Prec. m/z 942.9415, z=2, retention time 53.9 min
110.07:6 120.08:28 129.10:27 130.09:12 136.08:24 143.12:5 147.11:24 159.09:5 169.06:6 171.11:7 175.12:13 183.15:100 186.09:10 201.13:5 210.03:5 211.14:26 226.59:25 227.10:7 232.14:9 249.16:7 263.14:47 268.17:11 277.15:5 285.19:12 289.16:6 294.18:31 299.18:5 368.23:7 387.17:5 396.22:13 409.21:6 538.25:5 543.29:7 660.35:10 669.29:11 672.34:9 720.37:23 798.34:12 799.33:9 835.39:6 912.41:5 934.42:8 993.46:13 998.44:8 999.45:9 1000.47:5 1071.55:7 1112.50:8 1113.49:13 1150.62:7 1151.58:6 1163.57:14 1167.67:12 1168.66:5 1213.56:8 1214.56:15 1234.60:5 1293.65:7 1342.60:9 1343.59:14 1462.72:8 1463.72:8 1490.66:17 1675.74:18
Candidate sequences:
1. PIGQFETNSIEMEDFK (prob. 0.99)
Mods: none
Calculated mass: 1883.8611 Da
Precursor error: +3.9 ppm
Cleavages seen: 13 of 15
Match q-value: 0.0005
Precursor neutral mass: 1883.868 Da
Cleavage: one end was not made by the enzyme
Fragment annotation: {"183.15": "a2", "294.18": "y2", "120.08": "imm(F)", "129.10": "y1-H2O", "211.14": "b2", "147.11": "y1", "396.22": "b4", "130.09": "y1-NH3", "798.34": "y6", "268.17": "b3", "669.29": "y5", "186.09": "int(GQ)", "672.34": "b6", "1342.60": "y11", "999.45": "y8 13C", "934.42": "p-NH3^2+", "998.44": "y8", "1213.56": "y10", "1112.50": "y9", "543.29": "b5", "368.23": "a4", "171.11": "int(IG)", "409.21": "y3", "277.15": "y2-NH3", "143.12": "int(IG-CO)", "538.25": "y4", "201.13": "int(SI)"}

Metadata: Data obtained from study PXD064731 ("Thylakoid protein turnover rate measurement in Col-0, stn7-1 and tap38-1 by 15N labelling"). The sample comes from Arabidopsis thaliana. The sample: strain: Col-0; genotype: wild type; treatment: 15N metabolic labelling. Enzymatic digestion was performed using trypsin. Mass spectrometer Orbitrap Exploris 240, fragmentation HCD.